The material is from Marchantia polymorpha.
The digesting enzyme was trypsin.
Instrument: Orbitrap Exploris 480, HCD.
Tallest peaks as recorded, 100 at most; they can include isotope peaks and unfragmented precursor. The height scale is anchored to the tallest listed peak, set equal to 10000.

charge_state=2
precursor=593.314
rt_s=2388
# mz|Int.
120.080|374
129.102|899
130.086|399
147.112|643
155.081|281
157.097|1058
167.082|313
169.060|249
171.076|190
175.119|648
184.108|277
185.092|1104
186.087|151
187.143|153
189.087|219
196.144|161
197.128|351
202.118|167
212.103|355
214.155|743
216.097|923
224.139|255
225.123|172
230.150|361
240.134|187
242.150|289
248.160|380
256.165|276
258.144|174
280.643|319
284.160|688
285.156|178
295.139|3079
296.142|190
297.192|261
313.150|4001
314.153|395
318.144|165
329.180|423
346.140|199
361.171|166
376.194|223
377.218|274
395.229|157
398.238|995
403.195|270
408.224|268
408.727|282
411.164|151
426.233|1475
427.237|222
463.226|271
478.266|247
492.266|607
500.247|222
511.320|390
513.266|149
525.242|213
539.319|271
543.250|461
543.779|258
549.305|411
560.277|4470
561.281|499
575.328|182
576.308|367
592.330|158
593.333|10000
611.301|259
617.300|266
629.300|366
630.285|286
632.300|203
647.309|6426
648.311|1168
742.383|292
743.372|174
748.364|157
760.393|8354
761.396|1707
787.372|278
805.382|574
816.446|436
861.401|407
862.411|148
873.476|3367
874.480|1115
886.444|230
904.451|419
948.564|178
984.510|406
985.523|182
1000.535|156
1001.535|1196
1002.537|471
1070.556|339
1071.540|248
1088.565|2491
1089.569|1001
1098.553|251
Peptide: PSQILSPSGSGR
Probability correct: 99%
PTMs: none | Matched intensity: 67% | Measured neutral mass: 1184.613 Da
Marked peaks: 175.119 y1, 376.194 y4, 463.226 y5, 560.277 y6, 280.643 y6²⁺, 647.309 y7, 760.393 y8, 873.476 y9, 1001.535 y10, 1088.565 y11, 185.092 b2, 313.150 b3, 426.233 b4, 539.319 b5, 543.250 y6-NH3, 629.300 y7-H2O, 630.285 y7-NH3, 742.383 y8-H2O, 743.372 y8-NH3, 984.510 y10-NH3, 492.266 y10-H2O²⁺, 1070.556 y11-H2O, 1071.540 y11-NH3, 167.082 b2-H2O, 295.139 b3-H2O, 408.224 b4-H2O, 157.097 a2, 285.156 a3, 398.238 a4, 511.320 a5, 214.155 QI-CO internal, 216.097 SQ internal, 242.150 QI internal, 329.180 SQI internal, 296.142 b3-H2O M+1, 314.153 b3 M+1, 427.237 b4 M+1, 561.281 y6 M+1, 648.311 y7 M+1, 761.396 y8 M+1, 874.480 y9 M+1, 1002.537 y10 M+1, 1089.569 y11 M+1